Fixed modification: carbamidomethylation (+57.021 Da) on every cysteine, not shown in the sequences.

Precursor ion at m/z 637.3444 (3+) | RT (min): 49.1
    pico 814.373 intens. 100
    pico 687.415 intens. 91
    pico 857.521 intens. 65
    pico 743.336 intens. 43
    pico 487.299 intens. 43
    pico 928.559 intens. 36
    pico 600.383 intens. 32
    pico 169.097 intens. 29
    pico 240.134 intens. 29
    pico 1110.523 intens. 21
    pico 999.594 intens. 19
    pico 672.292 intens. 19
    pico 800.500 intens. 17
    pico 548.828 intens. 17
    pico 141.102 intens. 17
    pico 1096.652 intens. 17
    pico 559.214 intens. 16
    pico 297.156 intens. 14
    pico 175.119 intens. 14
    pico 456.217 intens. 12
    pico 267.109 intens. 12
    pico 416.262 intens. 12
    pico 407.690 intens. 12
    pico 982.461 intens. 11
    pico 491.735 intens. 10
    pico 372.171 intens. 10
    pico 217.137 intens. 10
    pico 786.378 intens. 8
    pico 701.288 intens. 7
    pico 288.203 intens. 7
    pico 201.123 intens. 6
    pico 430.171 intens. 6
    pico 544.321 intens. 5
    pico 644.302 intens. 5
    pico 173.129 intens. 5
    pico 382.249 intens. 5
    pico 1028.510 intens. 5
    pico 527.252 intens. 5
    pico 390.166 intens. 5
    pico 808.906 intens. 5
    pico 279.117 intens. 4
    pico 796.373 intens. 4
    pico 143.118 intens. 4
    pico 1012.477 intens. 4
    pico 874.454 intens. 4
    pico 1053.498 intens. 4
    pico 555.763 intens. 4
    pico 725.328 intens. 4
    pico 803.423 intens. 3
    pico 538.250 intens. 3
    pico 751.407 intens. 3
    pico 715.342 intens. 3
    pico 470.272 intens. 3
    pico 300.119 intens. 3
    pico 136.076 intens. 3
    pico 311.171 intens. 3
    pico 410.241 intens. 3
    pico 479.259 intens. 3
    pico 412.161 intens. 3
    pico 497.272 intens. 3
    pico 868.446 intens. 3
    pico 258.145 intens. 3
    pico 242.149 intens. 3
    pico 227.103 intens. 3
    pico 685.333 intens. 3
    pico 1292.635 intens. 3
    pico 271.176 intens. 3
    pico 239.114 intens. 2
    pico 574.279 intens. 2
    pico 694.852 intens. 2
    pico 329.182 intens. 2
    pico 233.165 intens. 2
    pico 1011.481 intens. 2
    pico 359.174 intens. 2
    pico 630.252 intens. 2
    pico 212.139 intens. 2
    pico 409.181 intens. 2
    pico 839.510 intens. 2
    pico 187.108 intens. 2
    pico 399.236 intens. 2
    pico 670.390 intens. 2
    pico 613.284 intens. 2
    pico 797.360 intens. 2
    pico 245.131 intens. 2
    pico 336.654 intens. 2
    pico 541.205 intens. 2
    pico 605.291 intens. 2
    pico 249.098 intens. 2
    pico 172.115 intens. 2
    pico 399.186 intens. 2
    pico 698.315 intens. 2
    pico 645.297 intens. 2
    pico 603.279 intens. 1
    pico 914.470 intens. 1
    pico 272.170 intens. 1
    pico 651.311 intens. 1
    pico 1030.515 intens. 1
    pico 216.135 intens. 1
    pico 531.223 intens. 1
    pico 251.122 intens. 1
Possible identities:
1. HEYEIAAPAAGLSIAQIR - 99%
PTMs: none; Formula: C85H136N24O26; Calculated monoisotopic mass: 1909.0058 Da; Matched intensity: 87%; Bonds covered: 16 of 17; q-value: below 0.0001; Protein match: Adenosine deaminase (add, Q7N4H5)
Peak identities: y1 = 175.119, y2 = 288.203, y3 = 416.262, y4 = 487.299, y5 = 600.383, y6 = 687.415, y7 = 800.500, y8 = 857.521, y9 = 928.559, y10 = 999.594, y11 = 1096.652, y11++ = 548.828, b2 = 267.109, b3 = 430.171, b4 = 559.214, b5 = 672.292, b5++ = 336.654, b6 = 743.336, b6++ = 372.171, b7 = 814.373, b7++ = 407.690, b8++ = 456.217, b9 = 982.461, b9++ = 491.735, b10 = 1053.498, b10++ = 527.252, b11 = 1110.523, b11++ = 555.763, y2-NH3 = 271.176, y3-NH3 = 399.236, y4-NH3 = 470.272, y6-NH3 = 670.390, y8-H2O = 839.510, b2-H2O = 249.098, b3-H2O = 412.161, b4-H2O = 541.205, b6-H2O = 725.328, b13-H2O = 1292.635, a2 = 239.114, a4 = 531.223, a5 = 644.302, a6 = 715.342, a7 = 786.378, int(AP-CO) = 141.102, int(AP) = 169.097, int(LS-CO) = 173.129, int(LS) = 201.123, int(AAP) = 240.134, int(QI) = 242.149, int(GLS) = 258.145, int(PAAG) = 297.156, int(AAPA) = 311.171, int(AGLS) = 329.182, int(PAAGL) = 410.241, int(PAAGLS) = 497.272, imm Y = 136.076, a5 isotope = 645.297

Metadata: The sample material stems from Photorhabdus laumondii. enzyme=trypsin. Instrument | Q Exactive.